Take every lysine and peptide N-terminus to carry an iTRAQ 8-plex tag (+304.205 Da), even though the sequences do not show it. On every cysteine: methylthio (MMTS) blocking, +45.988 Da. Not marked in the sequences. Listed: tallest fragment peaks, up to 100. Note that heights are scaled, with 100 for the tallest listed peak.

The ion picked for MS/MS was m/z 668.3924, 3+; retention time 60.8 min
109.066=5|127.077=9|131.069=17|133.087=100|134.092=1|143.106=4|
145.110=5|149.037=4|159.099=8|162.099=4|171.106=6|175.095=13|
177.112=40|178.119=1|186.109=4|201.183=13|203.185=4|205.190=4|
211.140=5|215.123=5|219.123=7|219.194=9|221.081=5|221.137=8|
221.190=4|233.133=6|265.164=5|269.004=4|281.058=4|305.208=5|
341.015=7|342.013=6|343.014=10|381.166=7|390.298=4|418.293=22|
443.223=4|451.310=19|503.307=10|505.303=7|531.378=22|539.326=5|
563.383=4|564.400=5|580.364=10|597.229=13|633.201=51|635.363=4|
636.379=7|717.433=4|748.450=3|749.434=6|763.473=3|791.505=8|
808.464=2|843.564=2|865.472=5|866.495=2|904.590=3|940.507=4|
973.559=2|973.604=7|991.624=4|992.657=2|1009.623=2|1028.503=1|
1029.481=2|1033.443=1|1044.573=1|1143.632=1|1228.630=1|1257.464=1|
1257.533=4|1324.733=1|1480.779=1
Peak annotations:
a1	390.298
b1	418.293
y1	451.310
b2	531.378
y2	580.364
b4	791.505
y4	808.464
b5	904.590
b6-H2O	973.604
b6	991.624
b9	1324.733
First choice: IIPYLSFGEVEK (confidence 0.99)
PTMs: only the fixed ones
Monoisotopic mass: 2002.1600 Da
Organism: Homo sapiens
Measured neutral mass: 2002.155 Da
Residues the ladder does not order: P3-Y4, F7-G8

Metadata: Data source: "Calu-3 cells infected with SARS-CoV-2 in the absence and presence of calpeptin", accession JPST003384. The sample under study is from Homo sapiens. Sample conditions: strain: Calu-3; material: cells. Digestion enzyme: trypsin. Acquired on TripleTOF 5600.